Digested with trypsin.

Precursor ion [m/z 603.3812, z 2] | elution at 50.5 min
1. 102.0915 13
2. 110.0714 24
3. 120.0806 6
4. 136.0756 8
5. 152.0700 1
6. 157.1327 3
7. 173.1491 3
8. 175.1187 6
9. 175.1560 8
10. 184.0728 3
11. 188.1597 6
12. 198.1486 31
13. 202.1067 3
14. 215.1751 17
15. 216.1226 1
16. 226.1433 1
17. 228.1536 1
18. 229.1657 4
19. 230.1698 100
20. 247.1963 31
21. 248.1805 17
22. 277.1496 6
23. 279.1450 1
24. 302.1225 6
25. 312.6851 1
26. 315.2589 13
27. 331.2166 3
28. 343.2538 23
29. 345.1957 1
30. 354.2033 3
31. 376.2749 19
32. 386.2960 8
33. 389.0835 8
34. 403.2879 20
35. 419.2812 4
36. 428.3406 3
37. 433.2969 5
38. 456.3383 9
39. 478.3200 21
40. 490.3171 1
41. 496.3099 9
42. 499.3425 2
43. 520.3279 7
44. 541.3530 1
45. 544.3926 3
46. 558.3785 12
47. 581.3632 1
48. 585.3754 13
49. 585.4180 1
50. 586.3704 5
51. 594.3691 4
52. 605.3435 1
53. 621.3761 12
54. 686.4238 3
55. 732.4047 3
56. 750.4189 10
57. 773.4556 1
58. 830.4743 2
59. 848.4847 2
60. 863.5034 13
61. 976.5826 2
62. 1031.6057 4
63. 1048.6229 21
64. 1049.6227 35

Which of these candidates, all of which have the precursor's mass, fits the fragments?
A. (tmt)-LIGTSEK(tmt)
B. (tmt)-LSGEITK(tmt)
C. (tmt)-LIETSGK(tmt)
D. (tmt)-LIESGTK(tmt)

Choose C, (tmt)-LIETSGK(tmt). Compare the matched b and y ions: 6 for A, 4 for B, 12 for C and 8 for D.

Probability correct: 99%
Explained peaks:
| m/z | ion |
|---|---|
| 230.1698 | whole tag |
| 315.2589 | a1 |
| 343.2538 | b1 |
| 376.2749 | y1 |
| 428.3406 | a2 |
| 433.2969 | y2 |
| 456.3383 | b2 |
| 520.3279 | y3 |
| 585.3754 | b3 |
| 594.3691 | parent-18^2+ |
| 621.3761 | y4 |
| 686.4238 | b4 |
| 732.4047 | y5-18 |
| 750.4189 | y5 |
| 773.4556 | b5 |
| 830.4743 | b6 |
| 863.5034 | y6 |